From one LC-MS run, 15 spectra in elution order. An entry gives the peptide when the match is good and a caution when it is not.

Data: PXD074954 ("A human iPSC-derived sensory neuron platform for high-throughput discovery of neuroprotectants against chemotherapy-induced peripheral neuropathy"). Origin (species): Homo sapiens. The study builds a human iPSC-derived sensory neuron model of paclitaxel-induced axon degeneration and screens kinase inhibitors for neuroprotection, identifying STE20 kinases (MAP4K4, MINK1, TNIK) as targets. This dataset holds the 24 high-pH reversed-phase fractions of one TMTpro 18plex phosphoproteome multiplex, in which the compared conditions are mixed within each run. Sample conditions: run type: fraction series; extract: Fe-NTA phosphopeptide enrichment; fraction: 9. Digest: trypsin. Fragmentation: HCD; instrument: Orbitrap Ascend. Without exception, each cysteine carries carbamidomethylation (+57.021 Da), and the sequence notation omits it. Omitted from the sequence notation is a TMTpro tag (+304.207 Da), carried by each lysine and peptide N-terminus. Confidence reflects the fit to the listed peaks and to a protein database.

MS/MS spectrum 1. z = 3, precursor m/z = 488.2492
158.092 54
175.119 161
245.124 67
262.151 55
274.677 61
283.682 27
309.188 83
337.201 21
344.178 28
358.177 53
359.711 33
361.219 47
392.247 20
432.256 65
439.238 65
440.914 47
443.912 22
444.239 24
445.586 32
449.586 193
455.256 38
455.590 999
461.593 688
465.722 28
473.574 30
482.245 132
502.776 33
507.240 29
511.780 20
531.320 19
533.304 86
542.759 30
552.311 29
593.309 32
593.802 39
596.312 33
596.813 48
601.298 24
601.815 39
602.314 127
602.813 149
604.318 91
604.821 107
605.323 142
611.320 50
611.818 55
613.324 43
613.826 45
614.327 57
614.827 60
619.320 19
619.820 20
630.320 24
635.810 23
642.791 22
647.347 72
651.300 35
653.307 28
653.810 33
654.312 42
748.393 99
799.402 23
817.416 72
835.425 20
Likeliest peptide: SRS[+79.9663]TNTAVSR
Confidence: 98%
What each peak is:
158.09	y1-NH3
175.12	y1
245.12	y2-NH3
262.15	y2
274.68	b2(2+)
309.19	b3-H3PO4(2+)
358.18	b3(2+)
359.71	b4-H3PO4(2+)
361.22	y3
392.25	b1
432.26	y4
455.59	prec-H3PO4(3+)
465.72	b5(2+)
482.25	prec-H2O(3+)
502.78	b7-H3PO4(2+)
507.24	b6-H2O(2+)
531.32	b2-NH3
533.30	y5
542.76	b7-H2O(2+)
552.31	b8-H3PO4(2+)
601.30	b8(2+)
630.32	y6-NH3
635.81	b9-H2O(2+)
647.35	y6
748.39	y7
817.42	y8-H3PO4

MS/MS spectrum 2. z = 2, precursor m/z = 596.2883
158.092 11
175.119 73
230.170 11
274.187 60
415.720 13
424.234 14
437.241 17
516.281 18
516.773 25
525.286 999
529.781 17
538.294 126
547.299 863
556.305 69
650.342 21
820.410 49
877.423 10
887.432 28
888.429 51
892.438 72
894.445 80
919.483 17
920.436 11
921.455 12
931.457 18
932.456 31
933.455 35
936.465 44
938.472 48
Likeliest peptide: SSGNTS[+79.9663]VR
Confidence: 75%
Not ruled out: SSGNT[+79.9663]SVR (prob. 15%)
What each peak is, assuming the first:
158.09	y1-NH3
175.12	y1
274.19	y2
547.30	prec-H3PO4(2+)
650.34	b4
820.41	b6-H3PO4
919.48	b7-H3PO4

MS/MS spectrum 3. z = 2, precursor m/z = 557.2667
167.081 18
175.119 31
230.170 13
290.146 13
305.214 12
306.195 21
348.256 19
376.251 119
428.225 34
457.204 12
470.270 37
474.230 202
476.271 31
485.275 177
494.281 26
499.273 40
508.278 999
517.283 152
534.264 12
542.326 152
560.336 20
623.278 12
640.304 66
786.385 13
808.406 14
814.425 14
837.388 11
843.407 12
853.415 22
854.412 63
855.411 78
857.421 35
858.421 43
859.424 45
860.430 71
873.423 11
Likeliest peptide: ASS[+79.9663]PPDR
Confidence: 70%
Not ruled out: AS[+79.9663]SPPDR (prob. 20%)
What each peak is, assuming the first:
175.12	y1
290.15	y2
305.21	tag ion
348.26	a1
376.25	b1
508.28	prec-H3PO4(2+)
640.30	y6-H3PO4

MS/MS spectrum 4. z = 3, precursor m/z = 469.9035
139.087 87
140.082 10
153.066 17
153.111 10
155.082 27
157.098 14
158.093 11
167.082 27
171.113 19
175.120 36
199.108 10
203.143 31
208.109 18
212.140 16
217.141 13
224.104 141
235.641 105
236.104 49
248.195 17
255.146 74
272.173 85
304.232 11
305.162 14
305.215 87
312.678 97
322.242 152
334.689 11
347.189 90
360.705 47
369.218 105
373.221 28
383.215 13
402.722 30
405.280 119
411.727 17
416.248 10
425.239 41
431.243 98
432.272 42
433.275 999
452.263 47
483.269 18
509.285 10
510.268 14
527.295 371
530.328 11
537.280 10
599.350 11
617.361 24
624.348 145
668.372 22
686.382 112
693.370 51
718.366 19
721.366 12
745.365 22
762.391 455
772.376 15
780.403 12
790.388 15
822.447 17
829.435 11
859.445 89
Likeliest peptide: QPSS[+79.9663]PGPTPR
Confidence: 98%
What each peak is:
155.08	int(PG)
158.09	y1-NH3
171.11	int(PT-CO)
175.12	y1
199.11	int(PT)
235.64	y4(2+)
255.15	y2-NH3
272.17	y2
305.22	tag ion
312.68	y6(2+)
347.19	y7-H3PO4(2+)
373.22	y3
405.28	a1
433.28	b1
452.26	y4-H2O
509.29	y5-H2O
510.27	y5-NH3
527.30	y5
530.33	b2
599.35	b3-H2O
617.36	b3
624.35	y6
686.38	b4-H3PO4
693.37	y7-H3PO4
780.40	y8-H3PO4

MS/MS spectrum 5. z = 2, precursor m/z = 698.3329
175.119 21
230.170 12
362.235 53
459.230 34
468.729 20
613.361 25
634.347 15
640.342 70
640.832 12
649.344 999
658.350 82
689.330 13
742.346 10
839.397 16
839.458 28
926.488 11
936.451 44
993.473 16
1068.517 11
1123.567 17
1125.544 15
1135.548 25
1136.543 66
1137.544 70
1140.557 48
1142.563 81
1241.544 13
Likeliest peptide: GPPGPESQS[+79.9663]R
Confidence: 95%
What each peak is:
175.12	y1
362.24	b1
459.23	y4-H3PO4
468.73	y9-H3PO4(2+)
613.36	b4
649.34	prec-H3PO4(2+)
689.33	prec-H2O(2+)
742.35	y7-H3PO4
839.40	y8-H3PO4
839.46	b6
926.49	b7
936.45	y9-H3PO4
1123.57	b9-H3PO4

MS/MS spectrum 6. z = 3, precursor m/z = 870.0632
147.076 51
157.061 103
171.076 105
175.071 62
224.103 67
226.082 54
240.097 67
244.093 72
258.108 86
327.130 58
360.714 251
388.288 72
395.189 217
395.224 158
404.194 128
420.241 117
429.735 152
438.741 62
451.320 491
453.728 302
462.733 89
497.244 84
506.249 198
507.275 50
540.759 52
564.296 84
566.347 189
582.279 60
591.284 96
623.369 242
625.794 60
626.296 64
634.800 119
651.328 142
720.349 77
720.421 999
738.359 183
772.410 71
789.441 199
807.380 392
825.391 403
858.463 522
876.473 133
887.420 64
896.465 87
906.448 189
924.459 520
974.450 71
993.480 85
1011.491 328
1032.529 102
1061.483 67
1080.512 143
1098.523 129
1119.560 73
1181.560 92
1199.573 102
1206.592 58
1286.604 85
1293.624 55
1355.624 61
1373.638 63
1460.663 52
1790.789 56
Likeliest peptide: DSGSSSVSSTSSSSSSS[+79.9663]PGDK
Confidence: 99%
What each peak is:
147.08	int(SS-CO)
157.06	int(SS-H2O)
175.07	int(SS)
360.71	y4(2+)
395.22	y5-H3PO4(2+)
420.24	b1
438.74	y6-H3PO4(2+)
451.32	y1
507.28	b2
564.30	b3
566.35	y2
623.37	y3
651.33	b4
720.35	b5-H2O
720.42	y4
738.36	b5
789.44	y5-H3PO4
807.38	b6-H2O
825.39	b6
876.47	y6-H3PO4
887.42	y5
896.47	a7
906.45	b7-H2O
924.46	b7
974.45	y6
993.48	b8-H2O
1011.49	b8
1061.48	y7
1080.51	b9-H2O
1098.52	b9
1181.56	b10-H2O
1199.57	b10
1286.60	b11
1355.62	b12-H2O
1373.64	b12
1460.66	b13
1790.79	b17-H3PO4

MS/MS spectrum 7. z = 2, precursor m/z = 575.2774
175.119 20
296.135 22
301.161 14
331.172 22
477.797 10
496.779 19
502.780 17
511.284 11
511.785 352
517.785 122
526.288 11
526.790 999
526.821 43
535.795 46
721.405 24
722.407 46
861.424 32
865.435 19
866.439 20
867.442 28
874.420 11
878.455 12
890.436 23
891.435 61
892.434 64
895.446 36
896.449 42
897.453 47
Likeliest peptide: SISES[+79.9663]SR
Confidence: 45%
Not ruled out: SISESS[+79.9663]R (prob. 45%)
What each peak is, assuming the first:
175.12	y1
331.17	y3-H3PO4
526.29	prec-H3PO4(2+)
721.41	b4

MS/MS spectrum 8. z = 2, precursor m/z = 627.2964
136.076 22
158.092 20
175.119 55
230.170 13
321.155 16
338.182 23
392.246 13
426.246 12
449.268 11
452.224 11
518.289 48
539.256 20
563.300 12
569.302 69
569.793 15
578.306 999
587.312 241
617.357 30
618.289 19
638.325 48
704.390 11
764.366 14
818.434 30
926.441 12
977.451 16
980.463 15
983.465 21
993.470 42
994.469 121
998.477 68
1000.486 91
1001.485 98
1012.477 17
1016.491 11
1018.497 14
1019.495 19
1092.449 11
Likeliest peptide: SGS[+79.9663]VSNYR
Confidence: 99%
What each peak is:
136.08	Imm-Y
158.09	y1-NH3
175.12	y1
321.16	y2-NH3
338.18	y2
392.25	b1
449.27	b2
452.22	y3
518.29	b3-H3PO4
539.26	y4
578.31	prec-H3PO4(2+)
617.36	b4-H3PO4
618.29	prec-H2O(2+)
638.33	y5
704.39	b5-H3PO4
764.37	y7-H3PO4
818.43	b6-H3PO4

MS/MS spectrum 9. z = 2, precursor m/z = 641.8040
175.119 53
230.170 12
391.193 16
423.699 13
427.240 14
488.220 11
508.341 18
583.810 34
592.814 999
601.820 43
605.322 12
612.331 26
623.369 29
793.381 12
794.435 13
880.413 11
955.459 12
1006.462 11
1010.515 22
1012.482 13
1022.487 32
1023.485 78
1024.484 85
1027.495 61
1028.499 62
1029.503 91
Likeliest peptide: SGYLS[+79.9663]SER
Confidence: 95%
What each peak is:
175.12	y1
391.19	y3
592.81	prec-H3PO4(2+)
612.33	b3
793.38	y7-H3PO4
794.44	b5-H3PO4
1010.52	b7-H3PO4

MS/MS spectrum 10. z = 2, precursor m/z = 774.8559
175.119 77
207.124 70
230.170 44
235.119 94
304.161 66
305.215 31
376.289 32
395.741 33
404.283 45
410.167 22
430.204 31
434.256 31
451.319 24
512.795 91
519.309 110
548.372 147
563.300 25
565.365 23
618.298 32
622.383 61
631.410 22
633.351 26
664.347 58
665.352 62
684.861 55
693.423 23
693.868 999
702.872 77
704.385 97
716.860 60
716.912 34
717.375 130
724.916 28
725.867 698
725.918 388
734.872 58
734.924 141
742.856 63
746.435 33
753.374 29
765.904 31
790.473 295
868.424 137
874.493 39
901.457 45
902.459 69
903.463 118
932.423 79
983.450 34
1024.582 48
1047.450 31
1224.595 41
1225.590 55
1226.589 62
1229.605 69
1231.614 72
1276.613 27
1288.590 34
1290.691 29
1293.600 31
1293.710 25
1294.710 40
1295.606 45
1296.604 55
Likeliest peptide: VDGGLQM[+15.9949]GS[+79.9663]ER
Confidence: 99%
What each peak is:
175.12	y1
304.16	y2
305.22	tag ion
376.29	a1
404.28	b1
430.20	y4-H3PO4
519.31	b2
633.35	b4
725.87	prec-H3PO4(2+)
742.86	prec-CH4SO(2+)
746.44	b5
874.49	b6
932.42	y9-H3PO4
1047.45	y10-H3PO4
1276.61	b10-H3PO4

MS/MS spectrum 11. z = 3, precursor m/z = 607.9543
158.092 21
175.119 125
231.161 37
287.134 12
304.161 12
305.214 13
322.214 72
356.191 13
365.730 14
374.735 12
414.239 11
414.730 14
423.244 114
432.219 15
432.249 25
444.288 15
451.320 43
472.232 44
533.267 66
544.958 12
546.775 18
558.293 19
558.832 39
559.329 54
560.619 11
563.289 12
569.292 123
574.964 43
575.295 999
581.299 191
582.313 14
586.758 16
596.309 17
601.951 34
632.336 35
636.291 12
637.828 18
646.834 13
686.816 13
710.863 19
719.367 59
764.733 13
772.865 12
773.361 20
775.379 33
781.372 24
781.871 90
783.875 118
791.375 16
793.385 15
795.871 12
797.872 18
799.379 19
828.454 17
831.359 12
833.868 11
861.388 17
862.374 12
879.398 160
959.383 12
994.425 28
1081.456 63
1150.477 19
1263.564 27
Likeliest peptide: RLS[+79.9663]SDCSVTQER
Confidence: 98%
What each peak is:
158.09	y1-NH3
175.12	y1
231.16	b1(2+)
287.13	y2-NH3
304.16	y2
305.21	tag ion
322.21	b3-H3PO4(2+)
365.73	b4-H3PO4(2+)
423.24	b5-H3PO4(2+)
432.22	y3
472.23	b5(2+)
533.27	y4
546.78	b7-H3PO4(2+)
575.30	prec-H3PO4(3+)
586.76	b7-H2O(2+)
596.31	b8-H3PO4(2+)
601.95	prec-H2O(3+)
632.34	y5
636.29	b8-H2O(2+)
646.83	b9-H3PO4(2+)
686.82	b9-H2O(2+)
710.86	b10-H3PO4(2+)
719.37	y6
775.38	b11-H3PO4(2+)
861.39	y7-H2O
862.37	y7-NH3
879.40	y7
994.43	y8
1081.46	y9
1150.48	y10-H3PO4
1263.56	y11-H3PO4

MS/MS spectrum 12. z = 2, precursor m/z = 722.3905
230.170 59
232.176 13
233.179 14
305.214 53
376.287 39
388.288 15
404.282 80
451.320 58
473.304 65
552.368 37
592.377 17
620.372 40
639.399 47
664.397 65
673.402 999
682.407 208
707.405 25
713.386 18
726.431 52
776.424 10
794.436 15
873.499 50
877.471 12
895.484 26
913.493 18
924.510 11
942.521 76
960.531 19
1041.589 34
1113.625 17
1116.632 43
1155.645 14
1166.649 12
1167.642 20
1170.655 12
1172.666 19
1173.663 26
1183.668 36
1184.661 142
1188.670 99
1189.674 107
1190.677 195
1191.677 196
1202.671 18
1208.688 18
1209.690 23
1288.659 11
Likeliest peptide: VS[+79.9663]FSSTK
Confidence: 99%
What each peak is:
305.21	tag ion
376.29	a1
404.28	b1
451.32	y1
473.30	b2-H3PO4
552.37	y2
620.37	b3-H3PO4
639.40	y3
673.40	prec-H3PO4(2+)
707.41	b4-H3PO4
713.39	prec-H2O(2+)
726.43	y4
794.44	b5-H3PO4
873.50	y5
895.48	b6-H3PO4
942.52	y6-H3PO4

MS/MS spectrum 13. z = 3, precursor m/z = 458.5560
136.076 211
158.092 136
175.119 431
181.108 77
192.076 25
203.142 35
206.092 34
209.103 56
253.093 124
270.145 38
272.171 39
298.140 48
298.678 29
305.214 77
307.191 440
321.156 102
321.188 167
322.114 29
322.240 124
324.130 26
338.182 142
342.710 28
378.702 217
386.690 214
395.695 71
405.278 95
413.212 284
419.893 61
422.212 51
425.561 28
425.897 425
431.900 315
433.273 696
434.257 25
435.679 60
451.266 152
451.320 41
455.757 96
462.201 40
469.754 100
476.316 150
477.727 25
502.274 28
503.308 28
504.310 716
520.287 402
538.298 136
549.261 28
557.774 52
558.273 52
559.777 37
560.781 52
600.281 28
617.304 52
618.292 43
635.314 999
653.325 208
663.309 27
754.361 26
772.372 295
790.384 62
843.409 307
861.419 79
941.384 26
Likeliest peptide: QAHDS[+79.9663]LYR
Confidence: 99%
What each peak is:
136.08	Imm-Y
158.09	y1-NH3
175.12	y1
181.11	int(AH-CO)
209.10	int(AH)
253.09	int(HD)
305.21	tag ion
321.16	y2-NH3
321.19	b3(2+)
324.13	int(AHD)
338.18	y2
378.70	b4(2+)
386.69	y6-H3PO4(2+)
405.28	a1
413.21	b5-H3PO4(2+)
422.21	y7-H3PO4(2+)
425.90	prec-H3PO4(3+)
433.27	b1
435.68	y6(2+)
451.27	y3
462.20	b5(2+)
469.75	b6-H3PO4(2+)
476.32	a2
504.31	b2
520.29	y4-H3PO4
635.31	y5-H3PO4
772.37	y6-H3PO4
843.41	y7-H3PO4
941.38	y7

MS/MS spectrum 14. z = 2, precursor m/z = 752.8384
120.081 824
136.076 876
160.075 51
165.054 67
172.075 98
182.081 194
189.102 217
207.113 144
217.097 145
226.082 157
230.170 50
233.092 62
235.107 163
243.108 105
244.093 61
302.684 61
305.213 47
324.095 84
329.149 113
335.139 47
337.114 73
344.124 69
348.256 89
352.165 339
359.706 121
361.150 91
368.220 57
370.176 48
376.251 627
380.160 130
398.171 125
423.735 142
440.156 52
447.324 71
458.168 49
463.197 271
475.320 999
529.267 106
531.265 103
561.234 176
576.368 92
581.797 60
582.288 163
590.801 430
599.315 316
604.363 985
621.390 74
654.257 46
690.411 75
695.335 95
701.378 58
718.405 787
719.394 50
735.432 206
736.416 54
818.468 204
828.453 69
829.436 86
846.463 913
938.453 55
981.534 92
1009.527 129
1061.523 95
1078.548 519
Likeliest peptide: AVENQYS[+79.9663]FY
Confidence: 99%
What each peak is:
120.08	Imm-F
136.08	Imm-Y
182.08	y1
226.08	int(EN-H2O)
243.11	int(NQ)
244.09	int(EN)
305.21	tag ion
329.15	y2
348.26	a1
376.25	b1
398.17	y3-H3PO4
447.32	a2
475.32	b2
561.23	y4-H3PO4
576.37	a3
604.36	b3
690.41	a4
701.38	b4-NH3
718.41	b4
818.47	a5
828.45	b5-H2O
829.44	b5-NH3
846.46	b5
981.53	a6
1009.53	b6
1078.55	b7-H3PO4

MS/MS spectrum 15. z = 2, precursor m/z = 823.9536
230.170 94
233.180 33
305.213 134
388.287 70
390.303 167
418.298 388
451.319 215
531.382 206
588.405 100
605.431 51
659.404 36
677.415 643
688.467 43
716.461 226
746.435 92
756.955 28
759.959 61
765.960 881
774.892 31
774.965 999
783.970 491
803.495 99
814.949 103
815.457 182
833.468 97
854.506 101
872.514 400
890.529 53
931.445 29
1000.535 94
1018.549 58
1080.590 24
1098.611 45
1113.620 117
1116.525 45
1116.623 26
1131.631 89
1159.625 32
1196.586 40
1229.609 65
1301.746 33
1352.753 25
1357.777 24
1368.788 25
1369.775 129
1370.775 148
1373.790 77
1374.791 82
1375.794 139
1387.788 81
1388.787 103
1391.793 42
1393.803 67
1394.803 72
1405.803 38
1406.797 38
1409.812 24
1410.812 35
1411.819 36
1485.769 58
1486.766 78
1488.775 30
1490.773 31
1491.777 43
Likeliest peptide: ILGQSS[+79.9663]PEK
Confidence: 99%
What each peak is:
305.21	tag ion
390.30	a1
418.30	b1
451.32	y1
531.38	b2
588.41	b3
659.40	y3-H2O
677.42	y3
688.47	a4
716.46	b4
746.44	y4-H3PO4
774.97	prec-H3PO4(2+)
803.50	b5
814.95	prec-H2O(2+)
815.46	prec-H2O(2+) M+1
833.47	y5-H3PO4
872.51	b6-H3PO4
931.45	y5
1018.55	y7-H3PO4
1098.61	b8-H3PO4
1116.53	y7
1131.63	y8-H3PO4
1196.59	b8
1229.61	y8